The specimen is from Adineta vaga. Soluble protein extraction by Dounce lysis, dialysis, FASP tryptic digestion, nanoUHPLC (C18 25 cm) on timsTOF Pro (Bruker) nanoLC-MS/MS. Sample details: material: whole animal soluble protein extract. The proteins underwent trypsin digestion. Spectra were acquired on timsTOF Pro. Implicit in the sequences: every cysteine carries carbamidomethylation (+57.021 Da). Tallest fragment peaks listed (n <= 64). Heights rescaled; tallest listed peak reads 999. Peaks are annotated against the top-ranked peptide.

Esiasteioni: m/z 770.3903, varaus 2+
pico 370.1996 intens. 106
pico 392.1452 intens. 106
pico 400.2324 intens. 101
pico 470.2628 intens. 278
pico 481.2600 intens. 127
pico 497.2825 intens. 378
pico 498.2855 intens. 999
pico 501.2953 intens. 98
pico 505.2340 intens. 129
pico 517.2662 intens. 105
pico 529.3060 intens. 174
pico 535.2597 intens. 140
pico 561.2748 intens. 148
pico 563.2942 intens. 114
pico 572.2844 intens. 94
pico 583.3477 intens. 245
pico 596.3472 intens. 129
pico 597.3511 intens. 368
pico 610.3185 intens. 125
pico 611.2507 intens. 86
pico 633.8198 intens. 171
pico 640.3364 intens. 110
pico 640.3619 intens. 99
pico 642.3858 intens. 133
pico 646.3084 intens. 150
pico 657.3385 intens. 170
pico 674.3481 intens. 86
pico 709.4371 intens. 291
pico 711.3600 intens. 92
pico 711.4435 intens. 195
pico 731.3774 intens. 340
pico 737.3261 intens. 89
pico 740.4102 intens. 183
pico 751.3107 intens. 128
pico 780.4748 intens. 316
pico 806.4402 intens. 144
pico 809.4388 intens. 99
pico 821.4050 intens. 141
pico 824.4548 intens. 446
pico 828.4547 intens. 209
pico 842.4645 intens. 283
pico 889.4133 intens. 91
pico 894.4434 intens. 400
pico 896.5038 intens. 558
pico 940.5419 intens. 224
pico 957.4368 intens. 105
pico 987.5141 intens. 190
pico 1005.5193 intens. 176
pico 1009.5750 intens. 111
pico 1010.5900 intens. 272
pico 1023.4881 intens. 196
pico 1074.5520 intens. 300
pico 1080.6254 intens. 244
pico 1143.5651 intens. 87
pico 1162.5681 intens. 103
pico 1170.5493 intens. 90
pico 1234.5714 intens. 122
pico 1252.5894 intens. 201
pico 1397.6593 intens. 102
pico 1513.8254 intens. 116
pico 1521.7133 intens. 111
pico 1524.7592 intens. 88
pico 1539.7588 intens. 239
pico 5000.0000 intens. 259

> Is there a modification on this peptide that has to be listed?
Yes. What should be reported: acetylation on the N-terminus.

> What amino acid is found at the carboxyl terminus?
R = arginine.

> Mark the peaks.
370.1996 b3 | 517.2662 b4 | 561.2748 y5 | 646.3084 b5 | 657.3385 y6-17 | 731.3774 y7 | 894.4434 y8 | 1023.4881 y9 | 1170.5493 y10 | 1234.5714 b11-17

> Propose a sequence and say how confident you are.
(ac)-VLDFEYGINTGNR
Reliability: 90%

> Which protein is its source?
Hyaluronan/mRNA-binding protein domain-containing protein (BJG266_LOCUS15064, A0A814T6I4, Adineta steineri), residues 2 to 14; it is shared, with other genes numbering 2.

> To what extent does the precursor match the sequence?
The expected m/z is 770.3755, making the error +19.2 ppm.

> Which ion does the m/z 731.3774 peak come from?
It is y7 at m/z 731.3774: the last 7 residues (GINTGNR), charge 1+.